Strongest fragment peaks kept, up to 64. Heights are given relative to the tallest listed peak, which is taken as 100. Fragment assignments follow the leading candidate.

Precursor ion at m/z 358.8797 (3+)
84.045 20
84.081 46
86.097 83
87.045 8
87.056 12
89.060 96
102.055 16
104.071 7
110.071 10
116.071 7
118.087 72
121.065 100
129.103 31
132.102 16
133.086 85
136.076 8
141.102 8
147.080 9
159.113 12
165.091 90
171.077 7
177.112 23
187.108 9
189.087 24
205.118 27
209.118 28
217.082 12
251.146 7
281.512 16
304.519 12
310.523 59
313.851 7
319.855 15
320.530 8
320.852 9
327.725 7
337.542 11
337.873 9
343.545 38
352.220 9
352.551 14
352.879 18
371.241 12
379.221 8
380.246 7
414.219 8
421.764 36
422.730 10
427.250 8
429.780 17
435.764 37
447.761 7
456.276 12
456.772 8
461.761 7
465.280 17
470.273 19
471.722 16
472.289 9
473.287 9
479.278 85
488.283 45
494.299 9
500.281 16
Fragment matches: 118.087 = y1 +V, 205.118 = y2 +S, 429.780 = y7^2, 494.299 = y8^2 +E, 217.082 = b2 +SE, 251.146 = b4^2 +KR, 379.221 = b6^2 +KQ, 435.764 = b7^2 +I, 479.278 = b8^2 +S, 187.108 = y2-H2O, 427.250 = b7-NH3^2, 470.273 = b8-H2O^2, 189.087 = a2, 352.879 = precursor-H2O^3, 84.045 = immonium E-H2O, 84.081 = immonium K-NH3, 86.097 = immonium L/I, 102.055 = immonium E
Leading candidate: SEKRKQISV (prob. 99%)
Mods: none
Calculated monoisotopic mass: 1073.6193 Da
Cleavages seen: 6 of 8
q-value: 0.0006
Organism: Homo sapiens
Neutral mass: 1073.617 Da

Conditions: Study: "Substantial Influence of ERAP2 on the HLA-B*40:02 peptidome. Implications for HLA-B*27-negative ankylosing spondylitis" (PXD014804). organism=Homo sapiens. Recorded for this sample: strain: HMy2.C1R transfected with HLA-B*40:02; material: B lymphoblastoid cells; extract: HLA class I-bound peptides (W6/32 immunoaffinity, acid elution). Enzyme: none (no digestion step). MS instrument: Q Exactive | fragmentation: HCD.